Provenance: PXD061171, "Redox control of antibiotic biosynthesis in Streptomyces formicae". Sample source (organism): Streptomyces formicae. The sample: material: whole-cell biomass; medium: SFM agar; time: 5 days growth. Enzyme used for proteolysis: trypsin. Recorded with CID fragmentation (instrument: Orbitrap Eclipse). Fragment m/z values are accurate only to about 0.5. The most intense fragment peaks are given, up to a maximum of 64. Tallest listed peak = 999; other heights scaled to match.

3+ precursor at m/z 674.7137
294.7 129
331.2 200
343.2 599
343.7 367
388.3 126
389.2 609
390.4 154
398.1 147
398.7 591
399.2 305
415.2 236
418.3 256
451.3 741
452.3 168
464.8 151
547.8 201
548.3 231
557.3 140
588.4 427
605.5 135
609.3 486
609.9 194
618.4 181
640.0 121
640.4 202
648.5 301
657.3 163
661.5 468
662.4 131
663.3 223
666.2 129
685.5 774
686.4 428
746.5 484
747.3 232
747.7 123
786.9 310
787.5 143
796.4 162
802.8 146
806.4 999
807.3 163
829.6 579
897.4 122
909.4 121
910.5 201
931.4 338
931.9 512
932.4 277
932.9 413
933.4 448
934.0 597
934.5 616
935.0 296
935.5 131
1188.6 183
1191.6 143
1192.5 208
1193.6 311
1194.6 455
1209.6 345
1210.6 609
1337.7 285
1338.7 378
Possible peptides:
* (tmtpro)-ISIQYNADQPHK(tmtpro) (confident)
Mods: a TMTpro tag on the N-terminus and a TMTpro tag on K12; Molecular formula: C78[13C]14H146N20[15N]4O26; Calculated mass: 2021.1191 Da; Share of listed intensity explained: 34%; Bonds covered: 9 of 11; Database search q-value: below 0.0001; Species: Streptomyces formicae; Precursor neutral mass: 2021.119 Da; Residues whose order the peaks leave open: S2-I3, N6-A7
Ions assigned: 294.7 (y2²⁺); 343.2 (y3²⁺); 418.3 (b1); 451.3 (y1); 452.3 (y1 13C); 464.8 (y5²⁺); 547.8 (b7²⁺); 557.3 (y7²⁺); 588.4 (y2); 605.5 (b8²⁺); 618.4 (b3); 685.5 (y3); 686.4 (y3 13C); 746.5 (b4); 747.3 (b4 13C); 786.9 (b11²⁺); 796.4 (y4-NH3); 802.8 (y11²⁺); 909.4 (b5); 910.5 (y5-H2O); 1191.6 (b8-H2O); 1209.6 (b8); 1337.7 (b9)